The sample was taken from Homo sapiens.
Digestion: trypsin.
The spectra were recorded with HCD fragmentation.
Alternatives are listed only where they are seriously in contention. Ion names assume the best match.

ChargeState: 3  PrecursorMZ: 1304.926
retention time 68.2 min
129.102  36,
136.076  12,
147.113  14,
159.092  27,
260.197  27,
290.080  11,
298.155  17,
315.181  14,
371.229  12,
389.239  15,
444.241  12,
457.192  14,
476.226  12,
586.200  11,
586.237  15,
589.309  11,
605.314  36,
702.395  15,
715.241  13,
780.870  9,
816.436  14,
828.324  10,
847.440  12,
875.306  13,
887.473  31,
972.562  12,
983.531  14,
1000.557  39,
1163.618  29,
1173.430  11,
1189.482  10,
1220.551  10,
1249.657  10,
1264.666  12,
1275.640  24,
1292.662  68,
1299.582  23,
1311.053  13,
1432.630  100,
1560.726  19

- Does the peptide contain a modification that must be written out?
  Yes, it is modified: carbamylation on the N-terminus and carbamidomethylation on C16.

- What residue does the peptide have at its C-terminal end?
  Lysine, K.

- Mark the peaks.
  147.113 = y1 +K, 260.197 = y2 +L, 389.239 = y3 +E, 605.314 = y5 +SE, 847.440 = y7 +EI, 1220.551 = y10 +EED, 1432.630 = y12 +PD, 1560.726 = y13 +K, 780.870 = y13²⁺, 1311.053 = y21²⁺, 476.226 = b3 +(carb)-RFE, 589.309 = b4 +I, 702.395 = b5 +I, 816.436 = b6 +N, 887.473 = b7 +A, 444.241 = b7²⁺, 1000.557 = b8 +I, 1163.618 = b9 +Y, 1292.662 = b10 +E, 129.102 = y1-H2O, 371.229 = y3-H2O, 983.531 = b8-NH3, 1275.640 = b10-NH3, 972.562 = a8, 1264.666 = a10, 290.080 = EC(cam) internal, 315.181 = WK internal, 457.192 = EPTE internal, 586.200 = PDEED internal, 586.237 = PTEEE internal, 715.241 = PDEEDE internal, 136.076 = immonium Y, 159.092 = immonium W

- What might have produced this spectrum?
  (carb)-RFEIINAIYEPTEEEC(cam)EWKPDEEDEISEELK, probability 99%